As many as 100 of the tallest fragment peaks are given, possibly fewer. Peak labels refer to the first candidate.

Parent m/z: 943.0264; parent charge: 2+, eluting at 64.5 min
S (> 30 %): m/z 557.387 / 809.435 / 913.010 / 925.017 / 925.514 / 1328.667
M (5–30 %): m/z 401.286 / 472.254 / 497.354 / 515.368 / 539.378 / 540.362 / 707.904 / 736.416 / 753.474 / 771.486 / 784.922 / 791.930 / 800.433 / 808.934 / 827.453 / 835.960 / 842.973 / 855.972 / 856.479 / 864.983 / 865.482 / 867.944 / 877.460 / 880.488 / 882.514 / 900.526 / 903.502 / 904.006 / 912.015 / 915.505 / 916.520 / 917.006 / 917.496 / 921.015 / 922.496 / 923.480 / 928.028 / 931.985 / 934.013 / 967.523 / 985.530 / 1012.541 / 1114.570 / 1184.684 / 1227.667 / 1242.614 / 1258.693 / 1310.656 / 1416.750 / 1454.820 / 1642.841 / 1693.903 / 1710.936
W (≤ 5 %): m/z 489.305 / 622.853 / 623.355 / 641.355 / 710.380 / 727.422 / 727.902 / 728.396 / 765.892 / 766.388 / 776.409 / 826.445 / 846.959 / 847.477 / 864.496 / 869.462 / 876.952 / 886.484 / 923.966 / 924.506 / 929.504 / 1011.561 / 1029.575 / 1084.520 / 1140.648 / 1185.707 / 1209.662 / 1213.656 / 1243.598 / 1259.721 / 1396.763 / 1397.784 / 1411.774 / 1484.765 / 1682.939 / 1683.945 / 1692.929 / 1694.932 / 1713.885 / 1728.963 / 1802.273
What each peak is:
y3+ +LIR 401.286
y4+ +R 557.387
y6+ +VD 771.486
y7+ +E 900.526
y8+ +E 1029.575
y10++ +SK 622.853
y12++ +GL 707.904
y13++ +G 736.416
y14++ +Q 800.433
y15++ +A 835.960
y16++ +T 886.484
b7+ 641.355
b8+ +S 728.396
b9+ +K 856.479
b10+ +E 985.530
b11+ +E 1114.570
b12+ +V 1213.656
b13+ +D 1328.667
b14+ +R 1484.765
b16+ +LI 1710.936
b16++ 855.972
y4-H2O+ 539.378
y4-NH3+ 540.362
y6-H2O+ 753.474
y7-H2O+ 882.514
y8-H2O+ 1011.561
y8-NH3+ 1012.541
y9-NH3+ 1140.648
y10-NH3+ 1227.667
y12-NH3+ 1397.784
y13-NH3++ 727.902
y14-NH3++ 791.930
y15-NH3++ 827.453
b7-H2O+ 623.355
b8-H2O+ 710.380
b10-H2O+ 967.523
b13-H2O+ 1310.656
b16-H2O+ 1692.929
b16-NH3+ 1693.903
b16-H2O++ 846.959
a16+ 1682.939
precursor-H2O++ 934.013
a16+ M+1 1683.945
Peptide call: ITAQGGLSKEEVDRLIR
Reliability: near certain
Mass error: -2.5 ppm
Intensity explained: 48%
Bonds covered: 14 of 16
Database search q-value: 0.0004
Measured neutral mass: 1884.038 Da

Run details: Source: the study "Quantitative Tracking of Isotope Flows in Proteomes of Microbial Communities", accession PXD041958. Recorded for this sample: organism: acid mine drainage microbial community; material: biofilm; time: time point 0; setting: laboratory bioreactor, 40 °C, aerobic. The peptides result from digestion with trypsin. Spectra were recorded on LTQ Orbitrap Velos using CID fragmentation.